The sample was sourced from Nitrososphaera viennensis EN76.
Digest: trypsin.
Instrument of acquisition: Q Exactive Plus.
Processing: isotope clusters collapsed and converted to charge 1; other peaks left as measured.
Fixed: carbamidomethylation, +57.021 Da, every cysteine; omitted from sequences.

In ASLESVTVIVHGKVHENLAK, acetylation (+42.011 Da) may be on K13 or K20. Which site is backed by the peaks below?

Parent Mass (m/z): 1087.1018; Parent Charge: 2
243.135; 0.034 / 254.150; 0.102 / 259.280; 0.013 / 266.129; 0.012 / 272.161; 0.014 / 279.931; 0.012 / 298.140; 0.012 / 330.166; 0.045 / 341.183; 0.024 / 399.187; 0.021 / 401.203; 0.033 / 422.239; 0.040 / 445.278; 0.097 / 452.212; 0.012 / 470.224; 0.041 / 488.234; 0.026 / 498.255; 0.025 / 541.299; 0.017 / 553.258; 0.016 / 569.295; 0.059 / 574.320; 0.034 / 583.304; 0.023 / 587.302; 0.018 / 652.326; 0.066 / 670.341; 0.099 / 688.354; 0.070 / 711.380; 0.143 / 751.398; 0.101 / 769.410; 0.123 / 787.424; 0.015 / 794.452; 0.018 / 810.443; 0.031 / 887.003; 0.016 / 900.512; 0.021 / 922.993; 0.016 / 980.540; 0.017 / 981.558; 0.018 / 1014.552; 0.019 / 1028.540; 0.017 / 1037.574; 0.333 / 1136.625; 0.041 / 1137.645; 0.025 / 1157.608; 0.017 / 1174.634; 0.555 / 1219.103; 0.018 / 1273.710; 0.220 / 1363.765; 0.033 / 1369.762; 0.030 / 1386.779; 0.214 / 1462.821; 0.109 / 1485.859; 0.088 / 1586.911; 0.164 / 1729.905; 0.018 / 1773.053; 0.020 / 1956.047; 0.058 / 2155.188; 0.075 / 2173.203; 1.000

The modification lies on K13, hence ASLESVTVIVHGK(+42.01)VHENLAK. The ion evidence from y4 at 445.278, y6 at 711.380 and b14 at 1462.821 matches a modified K13 and not a modification on K20.

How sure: very likely, 90%
Assigned peaks:
ion	m/z
y4	445.278
y5	574.320
y6	711.380
y7	810.443
y8	980.540
y9	1037.574
y10	1174.634
y11	1273.710
y12	1386.779
y13	1485.859
y14	1586.911
y16(2+)	887.003
b3	272.161
b4	401.203
b5	488.234
b6	587.302
b7	688.354
b8	787.424
b9	900.512
b11	1136.625
b13	1363.765
b14	1462.821
b18	1956.047
y10-17	1157.608
y12-17	1369.762
b3-18	254.150
b5-18	470.224
b6-18	569.295
b7-18	670.341
b8-18	769.410
b10-18	981.558
precursor	2173.203
internal LE	243.135
internal SLE	330.166